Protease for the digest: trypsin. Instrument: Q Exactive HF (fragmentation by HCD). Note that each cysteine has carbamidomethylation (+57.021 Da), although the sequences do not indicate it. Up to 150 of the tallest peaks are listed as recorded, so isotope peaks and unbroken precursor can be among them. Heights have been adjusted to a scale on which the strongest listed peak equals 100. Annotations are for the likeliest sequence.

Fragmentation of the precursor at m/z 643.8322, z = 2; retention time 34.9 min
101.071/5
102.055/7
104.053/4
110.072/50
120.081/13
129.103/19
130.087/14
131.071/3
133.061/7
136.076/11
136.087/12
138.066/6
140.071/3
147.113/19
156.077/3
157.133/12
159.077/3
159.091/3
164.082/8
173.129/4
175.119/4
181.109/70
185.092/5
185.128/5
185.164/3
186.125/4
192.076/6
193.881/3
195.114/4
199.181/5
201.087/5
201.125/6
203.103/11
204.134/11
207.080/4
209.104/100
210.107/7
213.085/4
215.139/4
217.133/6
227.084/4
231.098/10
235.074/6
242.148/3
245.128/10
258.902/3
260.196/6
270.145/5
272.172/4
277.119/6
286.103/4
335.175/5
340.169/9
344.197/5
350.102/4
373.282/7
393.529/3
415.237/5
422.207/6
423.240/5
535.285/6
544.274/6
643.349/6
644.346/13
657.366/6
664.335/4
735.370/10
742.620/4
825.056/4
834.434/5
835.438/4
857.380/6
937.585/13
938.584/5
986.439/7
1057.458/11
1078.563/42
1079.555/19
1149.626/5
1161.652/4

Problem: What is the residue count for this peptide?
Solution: Its length is 12 residues.

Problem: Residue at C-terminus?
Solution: K, that is, lysine.

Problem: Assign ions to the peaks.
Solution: 209.104 -> b2; 181.109 -> a2; 110.072 -> Imm-H; 1078.563 -> y10; 147.113 -> y1; 129.103 -> y1-H2O; 130.087 -> y1-NH3; 120.081 -> Imm-F; 204.134 -> y2; 735.370 -> y7; 245.128 -> int. PF; 102.055 -> Imm-E; 210.107 -> b2 13C; 535.285 -> y5; 217.133 -> int. PF-CO; 544.274 -> int. PFVAE; 201.125 -> int. LS; 422.207 -> y4; 834.434 -> y8; 201.087 -> int. AE; 344.197 -> int. PFV; 415.237 -> int. APFV; 335.175 -> y3; 173.129 -> int. LS-CO; 104.053 -> Imm-M; 186.125 -> y2-H2O; 664.335 -> y6; 835.438 -> y8 13C

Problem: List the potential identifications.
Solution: HAPFVAELSMGK
Estimated probability: 99%

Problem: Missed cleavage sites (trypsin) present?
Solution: None were missed.